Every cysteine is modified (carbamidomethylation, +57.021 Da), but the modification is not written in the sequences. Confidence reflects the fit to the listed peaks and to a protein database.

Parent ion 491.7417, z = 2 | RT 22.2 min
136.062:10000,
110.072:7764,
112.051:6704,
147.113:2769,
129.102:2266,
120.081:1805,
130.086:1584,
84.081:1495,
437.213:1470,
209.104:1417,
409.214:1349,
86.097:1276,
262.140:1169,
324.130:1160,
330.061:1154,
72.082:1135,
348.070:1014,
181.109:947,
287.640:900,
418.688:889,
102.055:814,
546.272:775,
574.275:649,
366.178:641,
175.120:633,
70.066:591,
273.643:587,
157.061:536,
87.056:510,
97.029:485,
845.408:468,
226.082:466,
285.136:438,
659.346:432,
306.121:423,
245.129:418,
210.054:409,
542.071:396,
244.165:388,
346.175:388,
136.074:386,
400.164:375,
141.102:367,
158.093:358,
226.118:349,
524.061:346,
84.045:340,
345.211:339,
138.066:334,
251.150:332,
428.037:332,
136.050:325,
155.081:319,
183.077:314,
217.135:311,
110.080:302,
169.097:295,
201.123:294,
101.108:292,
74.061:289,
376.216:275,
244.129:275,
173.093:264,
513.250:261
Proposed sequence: HADIHFDK
Est. probability: 0.99
Alternatives: none
Mods: none | Elemental formula: C44H63N13O13 | Precursor mass error: +2.1 ppm | Explained intensity: 50% | Bonds covered: 7 of 7 | From protein: Apyrase apy-1 (apy-1, Q19202) | Position in protein: 92-99 | Taxon: Caenorhabditis elegans | Observed mass: 981.469 Da
Interpreted peaks: 147.113 (y1), 262.140 (y2), 409.214 (y3), 546.272 (y4), 659.346 (y5), 845.408 (y7), 209.104 (b2), 324.130 (b3), 437.213 (b4), 574.275 (b5), 287.640 (b5^2), 418.688 (b7^2), 129.102 (y1-18), 130.086 (y1-17), 244.129 (y2-18), 306.121 (b3-18), 181.109 (a2), 251.150 (int(IH)), 285.136 (int(HF)), 366.178 (int(DIH)), 400.164 (int(HFD)), 84.081 (immonium K-17), 86.097 (immonium L/I), 101.108 (immonium K), 110.072 (immonium H), 120.081 (immonium F)

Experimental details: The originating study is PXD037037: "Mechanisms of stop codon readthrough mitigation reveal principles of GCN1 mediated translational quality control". The study covers Caenorhabditis elegans and Homo sapiens. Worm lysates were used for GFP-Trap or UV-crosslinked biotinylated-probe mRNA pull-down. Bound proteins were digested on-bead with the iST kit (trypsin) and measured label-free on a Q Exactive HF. Digest: trypsin. Acquisition: HCD on Q Exactive HF.